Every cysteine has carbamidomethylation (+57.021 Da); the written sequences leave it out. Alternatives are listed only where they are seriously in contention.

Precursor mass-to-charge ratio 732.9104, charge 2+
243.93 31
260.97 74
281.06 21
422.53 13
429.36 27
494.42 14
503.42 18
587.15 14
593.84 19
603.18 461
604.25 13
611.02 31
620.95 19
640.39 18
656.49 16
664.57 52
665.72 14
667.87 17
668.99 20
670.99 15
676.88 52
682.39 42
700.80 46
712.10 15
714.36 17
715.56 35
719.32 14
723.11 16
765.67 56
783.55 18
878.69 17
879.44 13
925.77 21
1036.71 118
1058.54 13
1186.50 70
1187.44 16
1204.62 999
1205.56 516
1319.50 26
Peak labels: 494.42 y4 | 664.57 y6 | 765.67 y7 | 1036.71 y10 | 1204.62 y12 | 603.18 y12^2 | 429.36 b4 | 682.39 b7-H2O | 665.72 y6 13C | 1205.56 y12 13C
Possible peptides: {"IM[+15.9949]PAGTITGLTFVK": 0.90}
Modifications: oxidation on M2 | Mass error: +0.3 ppm | Explained intensity: 76% | Cleavages seen: 5 of 13 | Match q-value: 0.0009 | Species: Serendipita vermifera | Measured neutral mass: 1463.806 Da

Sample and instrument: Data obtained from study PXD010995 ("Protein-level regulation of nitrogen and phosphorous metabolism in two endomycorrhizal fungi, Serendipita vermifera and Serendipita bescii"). The sample was obtained from Serendipita vermifera MAFF 305830. Experimental condition: method: 2D LC-MS/MS, LTQ Orbitrap. Protease for the digest: trypsin. Low-resolution MS/MS; allow 0.5 m/z on fragment masses.